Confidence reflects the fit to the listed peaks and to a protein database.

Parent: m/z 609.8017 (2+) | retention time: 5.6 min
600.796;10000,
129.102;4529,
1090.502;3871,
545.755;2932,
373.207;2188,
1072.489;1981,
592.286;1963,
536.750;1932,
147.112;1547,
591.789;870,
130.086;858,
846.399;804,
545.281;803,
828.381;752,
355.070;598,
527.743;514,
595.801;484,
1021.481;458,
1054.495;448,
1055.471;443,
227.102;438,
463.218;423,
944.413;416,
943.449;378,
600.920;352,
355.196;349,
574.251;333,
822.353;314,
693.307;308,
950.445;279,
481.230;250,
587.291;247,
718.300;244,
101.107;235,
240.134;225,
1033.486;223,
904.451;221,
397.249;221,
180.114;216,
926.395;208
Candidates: {"KSM(+15.99)VC(+71.04)GHLEK": "outside chance"}
Precursor neutral mass: 1217.589 Da
Peak annotations: 147.11 [y(1)], 1090.50 [y(9)], 545.76 [y(9)^2], 693.31 [b(6)], 943.45 [b(8)], 1072.49 [b(9)], 536.75 [b(9)^2], 129.10 [y(1)-H2O], 130.09 [y(1)-NH3], 463.22 [b(8)-H2O^2], 1055.47 [b(9)-NH3], 527.74 [b(9)-H2O^2], 101.11 [a(1)], 600.80 [prec-H2O^2]

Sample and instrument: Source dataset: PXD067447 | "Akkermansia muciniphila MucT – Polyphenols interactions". Sampled organism(s): Akkermansia muciniphila ATCC BAA-835. Recorded for this sample: strain: MucT (ATCC BAA-835); material: cells; medium: basal medium; treatment: vehicle control; time: 21 h. The digesting enzyme was trypsin. Spectra from Orbitrap Exploris 480, fragmentation method HCD.